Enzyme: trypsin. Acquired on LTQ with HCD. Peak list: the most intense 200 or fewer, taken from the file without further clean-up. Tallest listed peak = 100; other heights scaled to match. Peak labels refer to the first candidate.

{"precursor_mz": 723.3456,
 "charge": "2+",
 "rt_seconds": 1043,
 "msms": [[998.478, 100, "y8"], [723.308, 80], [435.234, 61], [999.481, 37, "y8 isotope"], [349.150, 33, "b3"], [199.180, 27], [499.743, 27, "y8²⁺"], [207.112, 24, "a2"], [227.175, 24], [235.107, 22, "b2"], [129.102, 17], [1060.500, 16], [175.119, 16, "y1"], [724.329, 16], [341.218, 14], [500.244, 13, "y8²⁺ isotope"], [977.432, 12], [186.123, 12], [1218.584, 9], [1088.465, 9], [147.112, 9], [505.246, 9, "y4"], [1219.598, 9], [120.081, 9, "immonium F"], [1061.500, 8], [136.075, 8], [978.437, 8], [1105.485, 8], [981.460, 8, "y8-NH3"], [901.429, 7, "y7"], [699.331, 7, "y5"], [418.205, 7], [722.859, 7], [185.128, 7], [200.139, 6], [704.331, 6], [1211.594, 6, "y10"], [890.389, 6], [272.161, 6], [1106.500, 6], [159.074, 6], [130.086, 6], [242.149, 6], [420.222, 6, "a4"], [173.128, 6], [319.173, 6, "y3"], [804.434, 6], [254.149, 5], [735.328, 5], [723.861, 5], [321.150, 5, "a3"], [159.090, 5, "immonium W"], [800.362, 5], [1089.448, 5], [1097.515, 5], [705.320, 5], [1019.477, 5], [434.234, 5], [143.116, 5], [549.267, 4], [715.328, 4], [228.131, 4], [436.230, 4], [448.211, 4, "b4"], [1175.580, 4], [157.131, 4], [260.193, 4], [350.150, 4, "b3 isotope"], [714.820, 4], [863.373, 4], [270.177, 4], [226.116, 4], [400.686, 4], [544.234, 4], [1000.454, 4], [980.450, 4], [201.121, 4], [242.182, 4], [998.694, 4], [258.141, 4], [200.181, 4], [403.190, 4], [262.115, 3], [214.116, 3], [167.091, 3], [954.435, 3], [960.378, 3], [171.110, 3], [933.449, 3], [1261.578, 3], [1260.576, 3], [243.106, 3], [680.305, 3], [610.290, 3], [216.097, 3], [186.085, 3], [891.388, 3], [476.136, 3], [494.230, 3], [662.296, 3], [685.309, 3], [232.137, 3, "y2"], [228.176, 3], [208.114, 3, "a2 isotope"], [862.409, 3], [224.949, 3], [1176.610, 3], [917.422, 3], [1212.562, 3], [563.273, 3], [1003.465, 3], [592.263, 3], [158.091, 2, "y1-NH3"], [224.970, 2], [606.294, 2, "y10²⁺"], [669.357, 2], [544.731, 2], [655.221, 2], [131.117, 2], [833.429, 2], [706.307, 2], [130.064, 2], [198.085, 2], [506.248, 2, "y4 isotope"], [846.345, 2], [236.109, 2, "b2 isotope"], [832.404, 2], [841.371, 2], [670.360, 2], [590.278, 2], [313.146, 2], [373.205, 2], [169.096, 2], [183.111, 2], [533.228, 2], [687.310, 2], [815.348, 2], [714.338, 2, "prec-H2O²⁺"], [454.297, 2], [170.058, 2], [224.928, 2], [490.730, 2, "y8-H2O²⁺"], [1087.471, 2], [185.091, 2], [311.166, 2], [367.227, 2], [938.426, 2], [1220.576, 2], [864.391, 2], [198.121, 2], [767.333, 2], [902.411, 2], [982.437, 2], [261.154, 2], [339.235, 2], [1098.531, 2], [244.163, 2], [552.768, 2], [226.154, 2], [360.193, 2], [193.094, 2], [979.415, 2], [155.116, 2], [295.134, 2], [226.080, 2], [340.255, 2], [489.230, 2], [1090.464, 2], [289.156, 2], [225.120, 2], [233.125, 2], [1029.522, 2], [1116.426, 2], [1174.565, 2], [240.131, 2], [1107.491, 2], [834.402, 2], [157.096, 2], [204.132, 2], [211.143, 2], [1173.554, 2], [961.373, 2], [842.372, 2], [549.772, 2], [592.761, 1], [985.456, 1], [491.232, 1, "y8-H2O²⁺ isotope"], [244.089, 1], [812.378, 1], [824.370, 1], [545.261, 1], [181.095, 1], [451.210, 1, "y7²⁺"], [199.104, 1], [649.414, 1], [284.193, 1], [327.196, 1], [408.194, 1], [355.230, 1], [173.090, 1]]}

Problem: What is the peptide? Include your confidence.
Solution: SFNVPTTH[Carbamidomethyl]WSGR (90%)

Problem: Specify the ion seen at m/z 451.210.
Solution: The ion observed at m/z 451.210 is y7²⁺. It represents the last 7 residues (TTHWSGR), charge 2+.

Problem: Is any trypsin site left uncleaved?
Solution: The peptide contains none.